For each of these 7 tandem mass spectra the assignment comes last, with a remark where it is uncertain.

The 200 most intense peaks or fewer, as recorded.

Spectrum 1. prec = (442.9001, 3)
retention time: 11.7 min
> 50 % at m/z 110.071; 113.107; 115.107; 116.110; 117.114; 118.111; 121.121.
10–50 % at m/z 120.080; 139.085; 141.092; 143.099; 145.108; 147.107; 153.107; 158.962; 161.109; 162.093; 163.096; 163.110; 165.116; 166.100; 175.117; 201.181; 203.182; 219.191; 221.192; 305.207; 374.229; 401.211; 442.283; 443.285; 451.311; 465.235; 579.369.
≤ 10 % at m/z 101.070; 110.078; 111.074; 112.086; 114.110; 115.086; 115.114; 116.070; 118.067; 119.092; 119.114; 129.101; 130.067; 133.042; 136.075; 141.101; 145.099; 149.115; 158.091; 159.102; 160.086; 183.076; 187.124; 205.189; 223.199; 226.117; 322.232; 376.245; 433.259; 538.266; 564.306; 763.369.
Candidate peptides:
* (itraq8)-C(cam)VPQHPER, 65%
Fragment assignments: Q immonium 101.070; H immonium 110.071; H immonium M+1 111.074; R-NH3 immonium 112.086; reporter 113.107; reporter 114.110; reporter 115.107; reporter 115.114; reporter 116.110; reporter 117.114; reporter 118.111; reporter 119.114; reporter 121.121; C(cam) immonium 133.042; y1-NH3 158.091; y1 175.117; whole tag 305.207; y3 401.211; b1 465.235; y4 538.266; b2 564.306; y6 763.369

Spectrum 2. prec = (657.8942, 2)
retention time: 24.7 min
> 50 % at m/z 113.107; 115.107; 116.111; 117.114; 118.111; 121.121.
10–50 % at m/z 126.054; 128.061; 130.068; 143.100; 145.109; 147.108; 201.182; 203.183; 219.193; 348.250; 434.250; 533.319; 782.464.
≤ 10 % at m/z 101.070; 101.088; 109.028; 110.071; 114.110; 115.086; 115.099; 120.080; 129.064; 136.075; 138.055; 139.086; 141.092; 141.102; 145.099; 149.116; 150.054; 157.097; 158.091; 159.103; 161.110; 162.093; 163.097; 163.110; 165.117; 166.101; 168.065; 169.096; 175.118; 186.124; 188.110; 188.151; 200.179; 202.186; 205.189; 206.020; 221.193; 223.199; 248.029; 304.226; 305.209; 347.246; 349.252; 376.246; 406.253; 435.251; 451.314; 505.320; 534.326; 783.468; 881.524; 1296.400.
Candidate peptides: none found

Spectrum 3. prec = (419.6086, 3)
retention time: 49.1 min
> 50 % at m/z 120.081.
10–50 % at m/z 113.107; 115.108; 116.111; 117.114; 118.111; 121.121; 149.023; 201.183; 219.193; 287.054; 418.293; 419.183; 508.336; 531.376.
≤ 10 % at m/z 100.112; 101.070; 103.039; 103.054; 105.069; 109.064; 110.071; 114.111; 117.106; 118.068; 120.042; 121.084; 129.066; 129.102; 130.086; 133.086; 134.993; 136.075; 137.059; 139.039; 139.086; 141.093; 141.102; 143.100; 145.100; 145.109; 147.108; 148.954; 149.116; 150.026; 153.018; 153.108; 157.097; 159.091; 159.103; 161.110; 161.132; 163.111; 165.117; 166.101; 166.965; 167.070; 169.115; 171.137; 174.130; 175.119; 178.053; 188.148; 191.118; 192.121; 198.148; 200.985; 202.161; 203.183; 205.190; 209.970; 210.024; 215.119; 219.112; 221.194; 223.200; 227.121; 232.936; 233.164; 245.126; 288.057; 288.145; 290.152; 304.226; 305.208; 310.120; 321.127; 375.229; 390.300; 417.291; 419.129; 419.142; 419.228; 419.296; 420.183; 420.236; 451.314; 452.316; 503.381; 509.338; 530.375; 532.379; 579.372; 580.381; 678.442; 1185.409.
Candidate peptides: no confident match

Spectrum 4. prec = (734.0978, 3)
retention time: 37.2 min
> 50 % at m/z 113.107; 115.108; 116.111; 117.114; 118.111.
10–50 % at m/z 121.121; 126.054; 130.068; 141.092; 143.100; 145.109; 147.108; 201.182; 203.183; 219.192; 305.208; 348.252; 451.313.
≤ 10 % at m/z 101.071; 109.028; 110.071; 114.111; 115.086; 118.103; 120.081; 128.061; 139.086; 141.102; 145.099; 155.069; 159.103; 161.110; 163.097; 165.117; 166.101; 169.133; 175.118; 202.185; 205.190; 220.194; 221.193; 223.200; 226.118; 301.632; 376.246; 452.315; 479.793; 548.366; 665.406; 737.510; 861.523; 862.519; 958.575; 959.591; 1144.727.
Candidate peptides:
* (itraq8)-K(itraq8)LS(ph)PQPPVVDK(itraq8), 65%
Fragment assignments: Q immonium 101.071; reporter 113.107; reporter 114.111; reporter 115.108; reporter 116.111; reporter 117.114; reporter 118.103; reporter 118.111; reporter 121.121; whole tag 305.208; y1 451.313; y1 M+1 452.315; y6++ 479.793; y3 665.406; b1 737.510; y5 861.523; y5 M+1 862.519; y6 958.575; b5-H3PO4 1144.727

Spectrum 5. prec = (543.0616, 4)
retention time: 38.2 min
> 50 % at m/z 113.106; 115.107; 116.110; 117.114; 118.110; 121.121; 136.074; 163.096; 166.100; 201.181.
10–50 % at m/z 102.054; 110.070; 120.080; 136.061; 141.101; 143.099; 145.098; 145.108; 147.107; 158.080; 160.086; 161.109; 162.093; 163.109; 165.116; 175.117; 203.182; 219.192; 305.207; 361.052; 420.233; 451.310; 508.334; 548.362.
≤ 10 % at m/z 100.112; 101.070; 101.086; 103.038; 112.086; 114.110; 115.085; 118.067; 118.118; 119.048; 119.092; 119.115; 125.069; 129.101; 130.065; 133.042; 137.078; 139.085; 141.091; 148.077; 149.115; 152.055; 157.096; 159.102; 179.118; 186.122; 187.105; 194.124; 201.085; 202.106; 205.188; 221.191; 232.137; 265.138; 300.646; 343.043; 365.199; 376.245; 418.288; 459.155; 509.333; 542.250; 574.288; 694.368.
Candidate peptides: no confident match

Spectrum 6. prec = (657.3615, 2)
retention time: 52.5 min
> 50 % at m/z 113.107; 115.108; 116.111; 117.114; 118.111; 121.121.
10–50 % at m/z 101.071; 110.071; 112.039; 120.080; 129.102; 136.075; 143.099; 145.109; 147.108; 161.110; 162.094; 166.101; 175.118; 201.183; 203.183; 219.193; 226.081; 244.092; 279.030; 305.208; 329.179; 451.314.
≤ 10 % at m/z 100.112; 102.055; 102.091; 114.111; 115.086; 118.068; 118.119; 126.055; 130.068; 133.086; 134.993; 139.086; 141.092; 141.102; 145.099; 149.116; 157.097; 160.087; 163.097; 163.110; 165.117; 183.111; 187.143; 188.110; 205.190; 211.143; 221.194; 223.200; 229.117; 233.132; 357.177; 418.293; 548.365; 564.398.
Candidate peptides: none found

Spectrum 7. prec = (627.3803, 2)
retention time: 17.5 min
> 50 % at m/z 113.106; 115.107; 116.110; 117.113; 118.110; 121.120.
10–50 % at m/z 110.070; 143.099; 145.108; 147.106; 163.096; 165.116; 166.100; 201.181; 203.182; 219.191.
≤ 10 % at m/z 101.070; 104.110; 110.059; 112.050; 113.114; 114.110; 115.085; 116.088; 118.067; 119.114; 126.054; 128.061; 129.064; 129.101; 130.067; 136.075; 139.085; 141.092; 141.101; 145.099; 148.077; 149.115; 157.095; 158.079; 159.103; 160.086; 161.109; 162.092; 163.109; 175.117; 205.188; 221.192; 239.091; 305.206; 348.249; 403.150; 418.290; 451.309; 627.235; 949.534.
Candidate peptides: unidentified

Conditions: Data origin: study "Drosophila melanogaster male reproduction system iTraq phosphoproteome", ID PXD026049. The sample originates from Drosophila melanogaster. The study asks how Wolbachia (wMel) infection changes the phosphoproteome of the male reproductive system of Drosophila melanogaster, in relation to spermatogenesis. Male reproductive systems from Wolbachia-infected flies and uninfected (Wolbachia-free) flies were compared in three biological replicates each using iTRAQ labelling and phosphopeptide enrichment. Enzyme used for proteolysis: trypsin. The instrument was Q Exactive HF, and the fragmentation method was HCD.